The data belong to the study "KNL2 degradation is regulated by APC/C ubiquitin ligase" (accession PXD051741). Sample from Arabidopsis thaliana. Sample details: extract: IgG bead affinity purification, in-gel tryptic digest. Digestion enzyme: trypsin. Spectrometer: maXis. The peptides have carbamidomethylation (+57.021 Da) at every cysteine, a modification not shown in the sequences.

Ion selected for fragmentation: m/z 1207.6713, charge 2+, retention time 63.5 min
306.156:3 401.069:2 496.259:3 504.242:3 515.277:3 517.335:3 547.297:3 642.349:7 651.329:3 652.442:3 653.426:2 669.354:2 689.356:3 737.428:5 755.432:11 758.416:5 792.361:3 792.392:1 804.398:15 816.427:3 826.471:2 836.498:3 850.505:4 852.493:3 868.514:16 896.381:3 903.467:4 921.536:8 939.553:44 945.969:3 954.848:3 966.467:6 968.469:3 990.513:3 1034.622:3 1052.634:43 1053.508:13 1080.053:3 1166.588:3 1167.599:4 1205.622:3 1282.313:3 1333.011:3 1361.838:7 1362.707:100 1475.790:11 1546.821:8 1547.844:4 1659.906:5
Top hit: SEALLQLLALPVISPSAIEYMR
Estimated confidence: 0.90
Modified residues: none
Calculated mass: 2413.3291 Da
Precursor error: -0.4 ppm
Share of listed intensity explained: 74%
Backbone bonds with an ion: 9 of 21
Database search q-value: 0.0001
Observed mass: 2413.328 Da
Residues the ladder does not order: S1-Q6, P11-V12, P15-Y20, M21-R22
Explained peaks:
306.156 y2
642.349 b6
737.428 b7-H2O
755.432 b7
850.505 b8-H2O
868.514 b8
921.536 b9-H2O
939.553 b9
966.467 y8
1034.622 b10-H2O
1052.634 b10
1053.508 y9
1166.588 y10
1361.838 b13
1362.707 y12
1475.790 y13
1546.821 y14
1659.906 y15